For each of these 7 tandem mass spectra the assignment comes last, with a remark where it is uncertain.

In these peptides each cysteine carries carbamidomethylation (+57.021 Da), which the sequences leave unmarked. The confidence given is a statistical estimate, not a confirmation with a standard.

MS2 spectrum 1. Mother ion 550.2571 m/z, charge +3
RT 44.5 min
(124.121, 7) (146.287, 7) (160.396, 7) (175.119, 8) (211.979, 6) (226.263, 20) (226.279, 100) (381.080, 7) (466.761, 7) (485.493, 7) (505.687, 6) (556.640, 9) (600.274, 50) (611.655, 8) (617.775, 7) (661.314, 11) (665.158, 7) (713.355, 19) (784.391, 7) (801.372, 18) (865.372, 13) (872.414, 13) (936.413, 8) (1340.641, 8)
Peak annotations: 175.119 is y1+, 661.314 is y5+, 865.372 is y7+, 936.413 is y8+, 600.274 is b5+, 713.355 is b6+, 784.391 is b7+, 801.372 is y7-CH4SO+, 872.414 is y8-CH4SO+
Leading candidate: RVDNDIAGM[Oxidation]DLEER, 0.90
Mods: oxidation on M9; Calculated monoisotopic mass: 1647.7522 Da; Precursor mass error: -1.7 ppm; Share of listed intensity explained: 41%; Neutral mass: 1647.749 Da; Order not shown by the fragments: R1-D5, G8-M9, D10-E13

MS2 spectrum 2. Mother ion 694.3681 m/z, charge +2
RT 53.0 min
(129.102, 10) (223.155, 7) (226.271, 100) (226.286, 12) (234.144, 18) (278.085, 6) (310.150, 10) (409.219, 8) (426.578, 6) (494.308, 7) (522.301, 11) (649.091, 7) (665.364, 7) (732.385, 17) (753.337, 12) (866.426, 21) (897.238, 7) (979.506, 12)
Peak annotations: 234.144 is y2+, 753.337 is y7+, 866.426 is y8+, 979.506 is y9+, 409.219 is b4+, 522.301 is b5+, 129.102 is y1-H2O+, 494.308 is a5+, 310.150 is internal-ATH
Leading candidate: VATHILAFEGDSK, 0.90
Mods: none; Calculated monoisotopic mass: 1386.7143 Da; Precursor mass error: +5.3 ppm; Share of listed intensity explained: 39%; Neutral mass: 1386.722 Da; Order not shown by the fragments: V1-H4, A7-D11, S12-K13

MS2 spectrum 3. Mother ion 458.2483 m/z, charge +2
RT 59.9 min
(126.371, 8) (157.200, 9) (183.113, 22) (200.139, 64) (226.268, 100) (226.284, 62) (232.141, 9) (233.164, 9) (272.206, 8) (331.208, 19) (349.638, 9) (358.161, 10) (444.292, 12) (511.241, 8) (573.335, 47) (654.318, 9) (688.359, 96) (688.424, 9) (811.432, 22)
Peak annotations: 232.141 is y2+, 331.208 is y3+, 444.292 is y4+, 573.335 is y5+, 688.359 is y6+, 200.139 is a2+, 358.161 is internal-LDE
Leading candidate: NLDELVGR, 0.99
Mods: none; Calculated monoisotopic mass: 914.4821 Da; Precursor mass error: -0.1 ppm; Share of listed intensity explained: 48%; Neutral mass: 914.482 Da; Order not shown by the fragments: N1-L2, G7-R8

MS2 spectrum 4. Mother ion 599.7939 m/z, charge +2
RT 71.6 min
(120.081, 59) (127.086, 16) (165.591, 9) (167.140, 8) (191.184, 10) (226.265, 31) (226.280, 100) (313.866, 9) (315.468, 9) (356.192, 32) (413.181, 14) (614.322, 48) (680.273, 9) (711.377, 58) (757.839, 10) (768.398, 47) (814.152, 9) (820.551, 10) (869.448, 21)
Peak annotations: 614.322 is y5+, 711.377 is y6+, 356.192 is y6++, 768.398 is y7+, 869.448 is y8+, 413.181 is b4-H2O+, 120.081 is immonium F
Leading candidate: [Gln->pyro-Glu]-QAFTGPPENVR, 0.90
Mods: cyclisation to pyroglutamate on the N-terminus; Calculated monoisotopic mass: 1197.5778 Da; Precursor mass error: -3.8 ppm; Share of listed intensity explained: 55%; Neutral mass: 1197.573 Da; Order not shown by the fragments: Q1-F3, P7-R11

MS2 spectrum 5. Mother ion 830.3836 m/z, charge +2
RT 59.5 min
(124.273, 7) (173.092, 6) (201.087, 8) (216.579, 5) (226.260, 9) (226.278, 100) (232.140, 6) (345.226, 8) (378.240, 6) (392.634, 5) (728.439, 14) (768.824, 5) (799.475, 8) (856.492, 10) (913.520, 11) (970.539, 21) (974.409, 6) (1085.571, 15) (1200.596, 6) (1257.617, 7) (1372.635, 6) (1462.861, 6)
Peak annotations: 232.140 is y2+, 345.226 is y3+, 728.439 is y8+, 799.475 is y9+, 856.492 is y10+, 913.520 is y11+, 970.539 is y12+, 1085.571 is y13+, 1200.596 is y14+, 1257.617 is y15+, 1372.635 is y16+, 201.087 is b2+, 173.092 is a2+
Leading candidate: AESDGDDGGGAGGGVLLGR, 0.99
Mods: none; Calculated monoisotopic mass: 1658.7496 Da; Precursor mass error: +1.8 ppm; Share of listed intensity explained: 46%; Neutral mass: 1658.753 Da; Order not shown by the fragments: A1-E2, G12-L16, G18-R19

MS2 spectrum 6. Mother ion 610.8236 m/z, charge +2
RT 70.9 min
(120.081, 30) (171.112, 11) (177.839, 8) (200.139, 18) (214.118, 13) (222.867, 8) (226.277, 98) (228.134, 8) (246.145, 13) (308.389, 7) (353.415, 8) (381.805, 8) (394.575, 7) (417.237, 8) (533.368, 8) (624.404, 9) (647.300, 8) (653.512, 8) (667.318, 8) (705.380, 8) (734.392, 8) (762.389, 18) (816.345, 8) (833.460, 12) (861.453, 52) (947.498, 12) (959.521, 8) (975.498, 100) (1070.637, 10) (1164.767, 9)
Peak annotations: none made
Leading candidate: unassigned
Neutral mass: 1219.633 Da

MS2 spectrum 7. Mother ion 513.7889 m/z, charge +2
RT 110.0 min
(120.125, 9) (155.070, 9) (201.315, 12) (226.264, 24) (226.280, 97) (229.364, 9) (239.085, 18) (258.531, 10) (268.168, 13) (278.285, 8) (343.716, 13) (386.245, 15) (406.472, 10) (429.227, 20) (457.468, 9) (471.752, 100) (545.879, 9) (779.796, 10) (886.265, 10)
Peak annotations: none made
Leading candidate: unknown
Neutral mass: 1025.563 Da

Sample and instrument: Species in the dataset: Synechocystis sp. PCC 6803 and Chlamydomonas reinhardtii. The sample: extract: co-immunoprecipitation eluate, in-gel trypsin digest. Enzyme: trypsin. Fragmentation type: HCD.